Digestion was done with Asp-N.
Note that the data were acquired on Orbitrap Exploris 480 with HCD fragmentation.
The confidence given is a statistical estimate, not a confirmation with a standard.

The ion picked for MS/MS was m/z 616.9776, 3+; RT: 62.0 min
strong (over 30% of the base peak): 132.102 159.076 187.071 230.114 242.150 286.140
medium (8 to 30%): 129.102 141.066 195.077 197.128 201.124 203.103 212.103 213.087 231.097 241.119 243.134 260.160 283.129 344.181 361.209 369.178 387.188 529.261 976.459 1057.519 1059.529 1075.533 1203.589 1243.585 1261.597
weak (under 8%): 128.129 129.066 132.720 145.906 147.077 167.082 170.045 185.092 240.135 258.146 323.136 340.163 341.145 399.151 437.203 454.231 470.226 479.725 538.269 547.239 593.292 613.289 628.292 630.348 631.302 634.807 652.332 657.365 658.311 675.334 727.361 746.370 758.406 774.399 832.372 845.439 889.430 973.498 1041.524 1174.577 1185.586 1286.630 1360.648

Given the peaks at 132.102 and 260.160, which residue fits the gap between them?
gap=128.058; residue=glutamine (Q); residue mass=128.059

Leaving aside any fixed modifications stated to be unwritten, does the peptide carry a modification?
No, there is none to report.

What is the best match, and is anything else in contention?
  DAVTETNTKVDSVQTQL | 99%

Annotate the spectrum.
b2+ 187.071; a2+ 159.076; QT internal 230.114; b3+ 286.140; y2-H2O+ 242.150; y1+ 132.102; y2-NH3+ 243.134; QT-H2O internal 212.103; TE internal 231.097; y3-NH3+ 344.181; TE-CO internal 203.103; b4+ 387.188; b12-H2O+ 1243.585; y3+ 361.209; TE-H2O internal 213.087; b4-H2O+ 369.178; b10+ 1059.529; b12+ 1261.597; VT internal 201.124; y2+ 260.160; b11+ 1174.577; b8+ 832.372; b12++ 631.302; a3+ 258.146; b10-H2O+ 1041.524; y6-H2O+ 657.365; b13+ 1360.648

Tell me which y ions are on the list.
y1, y2 and y3.

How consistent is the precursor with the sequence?
The calculated m/z equals 616.9777; accordingly, the error equals -0.2 ppm.